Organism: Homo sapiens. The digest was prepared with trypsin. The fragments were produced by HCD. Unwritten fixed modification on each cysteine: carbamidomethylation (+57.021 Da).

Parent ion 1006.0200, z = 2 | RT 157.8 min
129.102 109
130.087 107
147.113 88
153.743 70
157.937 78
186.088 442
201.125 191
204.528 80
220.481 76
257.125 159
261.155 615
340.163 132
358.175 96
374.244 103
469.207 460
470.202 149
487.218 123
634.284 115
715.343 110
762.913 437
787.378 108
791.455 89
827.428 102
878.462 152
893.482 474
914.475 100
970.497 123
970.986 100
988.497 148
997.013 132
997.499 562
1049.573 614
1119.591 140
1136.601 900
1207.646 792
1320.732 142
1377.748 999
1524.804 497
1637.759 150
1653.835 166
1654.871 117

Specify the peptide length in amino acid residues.
19 residues.

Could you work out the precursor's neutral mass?
2010.025 Da. Working: subtract the proton mass 1.00728 from the m/z, then multiply by 2.

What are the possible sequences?
  ANATEFGLASGVFTRDINK, 99%

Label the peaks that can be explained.
129.102 → y1-H2O
130.087 → y1-NH3
147.113 → y1
186.088 → b2
257.125 → b3
261.155 → y2
340.163 → b4-H2O
358.175 → b4
374.244 → y3
469.207 → b5-H2O
487.218 → b5
634.284 → b6
762.913 → y14++
827.428 → y15++
893.482 → y7
970.497 → y18++
997.013 → p-H2O++
997.499 → p-NH3++
1049.573 → y9
1119.591 → y10-NH3
1136.601 → y10
1207.646 → y11
1320.732 → y12
1377.748 → y13
1524.804 → y14
1653.835 → y15